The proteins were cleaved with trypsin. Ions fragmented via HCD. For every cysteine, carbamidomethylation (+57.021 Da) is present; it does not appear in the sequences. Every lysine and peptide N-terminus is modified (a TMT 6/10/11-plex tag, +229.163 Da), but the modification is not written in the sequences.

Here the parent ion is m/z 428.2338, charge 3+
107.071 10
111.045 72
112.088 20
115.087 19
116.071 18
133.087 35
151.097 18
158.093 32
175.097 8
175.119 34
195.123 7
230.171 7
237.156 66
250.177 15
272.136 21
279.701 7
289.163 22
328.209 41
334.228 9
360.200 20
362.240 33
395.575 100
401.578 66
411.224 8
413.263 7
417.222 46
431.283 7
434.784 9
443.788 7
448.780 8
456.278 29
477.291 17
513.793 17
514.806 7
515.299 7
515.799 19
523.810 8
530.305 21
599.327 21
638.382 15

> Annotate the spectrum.
175.119 [y1 +R] | 289.163 [y3 +GG] | 360.200 [y4 +A] | 417.222 [y5 +G] | 530.305 [y6 +L] | 237.156 [b2++ +SR] | 158.093 [y1-NH3] | 272.136 [y3-NH3] | 599.327 [y7-H3PO4] | 456.278 [b2-NH3] | 328.209 [b4-H3PO4++] | 413.263 [b6-H3PO4++] | 448.780 [b7-H3PO4++] | 477.291 [b8-H3PO4++] | 395.575 [precursor-H3PO4+++] | 112.088 [immonium R-NH3] | 230.171 [intact tag]

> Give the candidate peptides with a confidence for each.
SRLS[Phospho]LGAGGR
Reliability: very high, 99%
Lower-ranked matches: none close

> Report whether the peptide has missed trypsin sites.
1; cleavage was missed after R2.

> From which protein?
Transmembrane protein 151A (Tmem151a, Q6GQT5), residues 404 to 413.

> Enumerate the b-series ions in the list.
b2.

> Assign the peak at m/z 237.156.
At m/z 237.156 the ion is b2++, which denotes the first 2 residues (SR), charge 2+.